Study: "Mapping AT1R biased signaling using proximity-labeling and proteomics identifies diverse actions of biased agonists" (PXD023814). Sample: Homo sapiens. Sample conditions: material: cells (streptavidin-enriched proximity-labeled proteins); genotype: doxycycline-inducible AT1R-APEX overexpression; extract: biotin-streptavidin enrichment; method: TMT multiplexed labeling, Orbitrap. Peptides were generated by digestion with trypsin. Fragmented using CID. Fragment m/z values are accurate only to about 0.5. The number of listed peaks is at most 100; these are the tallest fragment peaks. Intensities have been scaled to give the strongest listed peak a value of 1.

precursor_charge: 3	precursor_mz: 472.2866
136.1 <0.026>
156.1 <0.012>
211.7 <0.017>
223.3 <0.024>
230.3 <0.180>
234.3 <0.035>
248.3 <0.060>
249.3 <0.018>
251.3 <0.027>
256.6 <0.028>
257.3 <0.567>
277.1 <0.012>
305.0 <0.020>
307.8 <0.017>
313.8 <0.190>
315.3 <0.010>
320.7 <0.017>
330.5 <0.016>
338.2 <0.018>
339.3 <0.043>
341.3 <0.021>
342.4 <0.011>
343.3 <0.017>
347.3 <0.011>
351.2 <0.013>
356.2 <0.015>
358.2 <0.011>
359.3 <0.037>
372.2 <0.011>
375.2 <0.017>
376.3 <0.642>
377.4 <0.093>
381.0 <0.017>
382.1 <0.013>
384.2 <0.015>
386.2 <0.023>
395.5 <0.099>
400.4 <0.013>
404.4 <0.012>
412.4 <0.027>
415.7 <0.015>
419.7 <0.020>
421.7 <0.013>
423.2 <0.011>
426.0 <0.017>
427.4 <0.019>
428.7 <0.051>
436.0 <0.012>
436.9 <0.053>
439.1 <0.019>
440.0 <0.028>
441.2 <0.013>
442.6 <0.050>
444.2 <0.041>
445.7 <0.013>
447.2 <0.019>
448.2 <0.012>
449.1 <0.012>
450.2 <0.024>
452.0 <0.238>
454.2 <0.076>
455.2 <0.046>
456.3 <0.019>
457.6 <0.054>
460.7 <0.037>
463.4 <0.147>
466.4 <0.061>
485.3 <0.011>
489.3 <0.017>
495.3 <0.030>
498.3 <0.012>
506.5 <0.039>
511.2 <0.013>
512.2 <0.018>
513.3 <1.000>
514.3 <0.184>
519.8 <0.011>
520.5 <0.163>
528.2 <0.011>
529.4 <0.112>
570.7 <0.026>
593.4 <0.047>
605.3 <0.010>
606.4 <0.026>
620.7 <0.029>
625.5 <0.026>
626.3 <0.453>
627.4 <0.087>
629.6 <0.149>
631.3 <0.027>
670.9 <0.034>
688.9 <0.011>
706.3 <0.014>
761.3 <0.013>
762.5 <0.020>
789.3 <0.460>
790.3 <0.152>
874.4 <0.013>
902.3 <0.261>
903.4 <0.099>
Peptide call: [+229.1629]-PGELYIHK[+229.1629] (98%)
Modifications: a TMT 6/10/11-plex tag on the N-terminus and a TMT 6/10/11-plex tag on K8
Formula: C61[13C]8H109N13[15N]2O16
Precursor error: -0.4 ppm
Intensity explained: 61%
Backbone bonds with an ion: 2 of 7
Precursor neutral mass: 1413.838 Da
Labelled peaks:
513.3  y2
376.3  y1
257.3  y2++ or b3++
789.3  y4 or b5
626.3  y3 or b4
902.3  b6 or y5
452.0  y5++ or b6++
313.8  b4++ or y3++
514.3  y2 isotope
520.5  b7++
395.5  y4++ or b5++
377.4  y1 isotope
136.1  immonium Y